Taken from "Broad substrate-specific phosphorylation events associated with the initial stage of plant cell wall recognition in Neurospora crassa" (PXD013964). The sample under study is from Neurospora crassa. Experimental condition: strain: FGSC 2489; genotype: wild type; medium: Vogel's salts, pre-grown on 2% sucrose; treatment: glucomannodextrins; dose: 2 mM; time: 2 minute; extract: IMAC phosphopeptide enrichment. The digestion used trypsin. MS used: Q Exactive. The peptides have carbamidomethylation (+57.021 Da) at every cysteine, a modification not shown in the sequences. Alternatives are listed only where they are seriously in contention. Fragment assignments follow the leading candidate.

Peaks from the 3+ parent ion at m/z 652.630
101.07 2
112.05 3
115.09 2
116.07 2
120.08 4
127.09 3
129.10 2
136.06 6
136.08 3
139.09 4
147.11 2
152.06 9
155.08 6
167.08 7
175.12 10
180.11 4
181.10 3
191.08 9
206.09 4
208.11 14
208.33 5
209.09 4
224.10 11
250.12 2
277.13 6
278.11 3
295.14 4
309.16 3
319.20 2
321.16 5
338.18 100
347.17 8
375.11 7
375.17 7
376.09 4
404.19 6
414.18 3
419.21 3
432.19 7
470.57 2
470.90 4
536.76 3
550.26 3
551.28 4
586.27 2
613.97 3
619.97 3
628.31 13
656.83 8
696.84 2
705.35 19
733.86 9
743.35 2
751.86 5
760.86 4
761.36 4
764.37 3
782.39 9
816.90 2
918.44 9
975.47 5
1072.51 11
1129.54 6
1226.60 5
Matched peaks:
* 338.18 = y2
* 705.35 = y14(2+)
* 208.11 = b2-H2O
* 628.31 = y12(2+)
* 175.12 = y1
* 733.86 = y15(2+)
* 782.39 = y16(2+)
* 656.83 = y13(2+)
* 375.11 = b3-H2O
* 155.08 = internal PG
* 321.16 = y2-NH3
* 551.28 = y10(2+)
* 376.09 = b3-NH3
* 761.36 = b17-H3PO4(2+) iso1
* 760.86 = b17-H3PO4(2+)
* 209.09 = b2-NH3
* 295.14 = b3-H3PO4
* 309.16 = internal PGPG
* 127.09 = internal PG-CO
* 619.97 = precursor-H3PO4(3+)
* 136.08 = imm(Y)
* 550.26 = y4
* 696.84 = y14-NH3(2+)
* 816.90 = y17-H3PO4(2+)
* 101.07 = a1
What it could be: {"QPS[Phospho]PGPGPGPGSGPRPDYR": 0.99}
Modified residues: phosphorylation on S3
Molecular formula: C81H123N26O29P
Backbone bonds with an ion: 9 of 18
Species: Neurospora crassa